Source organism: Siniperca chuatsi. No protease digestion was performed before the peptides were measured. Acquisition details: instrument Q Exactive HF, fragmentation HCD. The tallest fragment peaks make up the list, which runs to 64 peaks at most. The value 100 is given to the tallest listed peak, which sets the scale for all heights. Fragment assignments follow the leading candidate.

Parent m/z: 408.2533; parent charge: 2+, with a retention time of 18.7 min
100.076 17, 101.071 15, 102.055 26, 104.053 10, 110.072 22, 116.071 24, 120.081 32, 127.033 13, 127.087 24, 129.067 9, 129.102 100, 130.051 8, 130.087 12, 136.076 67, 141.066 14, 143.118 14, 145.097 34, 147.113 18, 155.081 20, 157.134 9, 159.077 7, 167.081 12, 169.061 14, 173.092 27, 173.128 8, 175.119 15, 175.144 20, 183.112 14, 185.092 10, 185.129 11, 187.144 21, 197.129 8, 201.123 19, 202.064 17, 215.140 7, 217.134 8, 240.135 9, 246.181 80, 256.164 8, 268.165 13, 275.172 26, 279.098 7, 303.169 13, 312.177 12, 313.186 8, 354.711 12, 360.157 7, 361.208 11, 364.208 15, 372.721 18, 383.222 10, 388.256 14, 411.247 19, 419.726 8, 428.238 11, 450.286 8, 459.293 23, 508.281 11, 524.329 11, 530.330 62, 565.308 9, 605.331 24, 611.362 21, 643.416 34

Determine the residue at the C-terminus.
Lysine (K)

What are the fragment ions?
y1 147.11, y3 275.17, y4 388.26, y5 459.29, y6 530.33, y7 643.42, b2 173.09, y1-H2O 129.10, y1-NH3 130.09, y2-NH3 201.12, b2-H2O 155.08, b3-H2O 268.17, a2 145.10, int IAA 256.16, int AAIG 313.19

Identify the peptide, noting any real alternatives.
ATIAAIGAK
Probability: 99%
Other contenders: none

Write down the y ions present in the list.
y1, y3, y4, y5, y6 and y7.

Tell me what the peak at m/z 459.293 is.
Ion y5 is the peak at m/z 459.293: the last 5 residues (AIGAK), charge 1+.

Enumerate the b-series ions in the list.
b2.

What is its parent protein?
Fast skeletal muscle myosin heavy chain isoform 2 (G0YU49), residues 197 to 205 (shared; other genes: 4).